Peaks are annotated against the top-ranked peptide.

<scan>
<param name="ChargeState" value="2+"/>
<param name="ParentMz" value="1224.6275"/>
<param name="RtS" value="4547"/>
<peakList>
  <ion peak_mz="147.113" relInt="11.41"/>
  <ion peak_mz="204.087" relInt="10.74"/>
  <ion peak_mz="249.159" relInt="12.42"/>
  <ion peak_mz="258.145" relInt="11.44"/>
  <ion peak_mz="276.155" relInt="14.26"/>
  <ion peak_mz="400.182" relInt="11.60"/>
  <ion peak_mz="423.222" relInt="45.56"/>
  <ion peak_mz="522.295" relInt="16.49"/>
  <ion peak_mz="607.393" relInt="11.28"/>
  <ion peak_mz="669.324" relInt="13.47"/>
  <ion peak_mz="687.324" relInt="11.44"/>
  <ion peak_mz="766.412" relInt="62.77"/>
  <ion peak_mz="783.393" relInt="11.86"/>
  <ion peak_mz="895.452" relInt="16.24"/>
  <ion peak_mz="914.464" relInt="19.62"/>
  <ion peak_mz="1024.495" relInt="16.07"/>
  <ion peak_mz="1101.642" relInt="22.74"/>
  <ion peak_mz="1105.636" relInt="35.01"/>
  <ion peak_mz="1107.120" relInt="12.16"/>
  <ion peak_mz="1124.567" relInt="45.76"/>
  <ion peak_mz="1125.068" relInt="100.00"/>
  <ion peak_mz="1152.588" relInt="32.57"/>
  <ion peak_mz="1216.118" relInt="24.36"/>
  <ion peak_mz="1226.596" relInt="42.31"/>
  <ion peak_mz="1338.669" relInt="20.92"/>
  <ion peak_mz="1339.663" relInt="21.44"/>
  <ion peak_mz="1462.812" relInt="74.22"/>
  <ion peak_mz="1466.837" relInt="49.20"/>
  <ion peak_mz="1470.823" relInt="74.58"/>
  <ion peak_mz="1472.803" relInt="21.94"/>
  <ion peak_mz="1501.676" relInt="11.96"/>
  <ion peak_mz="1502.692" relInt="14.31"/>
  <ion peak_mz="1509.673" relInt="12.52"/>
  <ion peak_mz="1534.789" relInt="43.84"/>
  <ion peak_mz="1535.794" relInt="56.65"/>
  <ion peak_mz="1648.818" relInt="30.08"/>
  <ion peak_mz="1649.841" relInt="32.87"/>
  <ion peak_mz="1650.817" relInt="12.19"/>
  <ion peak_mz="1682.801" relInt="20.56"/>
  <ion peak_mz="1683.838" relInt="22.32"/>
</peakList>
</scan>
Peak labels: 147.113 (y1+ +K), 276.155 (y2+ +E), 423.222 (y3+ +F), 522.295 (y4+ +V), 766.412 (y6+ +PF), 895.452 (y7+ +E), 1024.495 (y8+ +E), 1152.588 (y9+ +K), 1338.669 (y10+ +W), 1534.789 (y12+ +PV), 1648.818 (y13+ +N), 1124.567 (y19++), 687.324 (b7+), 914.464 (b9+ +IN), 258.145 (y2-H2O+), 669.324 (b7-H2O+), 783.393 (b8-NH3+), 1535.794 (b14-H2O+), 1216.118 (prec-NH3++), 400.182 (internal PSTN), 1125.068 (y19++ M+1), 1339.663 (y10+ M+1)
First choice: LSPSTNSINPVWKEEPFVFEK, 0.99
Modified residues: none | Chemical formula: C114H170N26O34 | Explained intensity: 56% | Bond coverage: 13 of 20 | Protein match: 1-phosphatidylinositol 4,5-bisphosphate phosphodiesterase beta-2 (PLCB2, Q00722) | Position in protein: 722-742

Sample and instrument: The origin of the sample is Homo sapiens. Sample conditions: extract: whole proteome; method: triplex SILAC (light/medium/heavy), basic reversed-phase fractionation, Q Exactive; silac mix: light lenalidomide 1 uM, medium lenalidomide 10 uM, heavy DMSO; fraction: 13. The enzyme used for digestion was trypsin. Tandem mass spectra were obtained by HCD.